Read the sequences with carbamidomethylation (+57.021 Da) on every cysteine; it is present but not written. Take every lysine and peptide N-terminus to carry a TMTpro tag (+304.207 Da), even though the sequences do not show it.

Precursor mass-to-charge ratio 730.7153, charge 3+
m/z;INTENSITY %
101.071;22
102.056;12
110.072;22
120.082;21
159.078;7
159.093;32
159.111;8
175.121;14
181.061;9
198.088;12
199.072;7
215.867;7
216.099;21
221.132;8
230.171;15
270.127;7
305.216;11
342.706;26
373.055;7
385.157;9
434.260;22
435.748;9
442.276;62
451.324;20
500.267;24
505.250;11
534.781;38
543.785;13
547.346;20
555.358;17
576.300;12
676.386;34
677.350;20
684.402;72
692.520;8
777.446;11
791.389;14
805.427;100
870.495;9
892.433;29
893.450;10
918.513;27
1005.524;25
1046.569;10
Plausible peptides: {"HIEWESVLTNTAGCLR": 0.99}
PTMs: only the fixed ones
Formula: C89[13C]7H153N25[15N]2O29S
Precursor mass error: +0.8 ppm
Matched intensity: 57%
Bond coverage: 13 of 15
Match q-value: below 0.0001
Neutral mass: 2189.124 Da
Order not fixed by the main ion series: G13-L15
Assigned peaks:
102.056 → imm E
110.072 → imm H
159.093 → imm W
175.121 → y1
198.088 → internal TN-H2O
216.099 → internal TN
305.216 → intact tag
342.706 → b3++
435.748 → b4++
442.276 → b1
500.267 → b5++
505.250 → y4
534.781 → b6-H2O++
543.785 → b6++
555.358 → b2
576.300 → y5
677.350 → y6
684.402 → b3
791.389 → y7
870.495 → b4
892.433 → y8
1005.524 → y9

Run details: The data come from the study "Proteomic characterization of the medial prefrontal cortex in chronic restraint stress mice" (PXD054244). The sample is from Mus musculus. Sample details: material: medial prefrontal cortex. Protease used: trypsin. For these measurements the instrument was Orbitrap Fusion Lumos.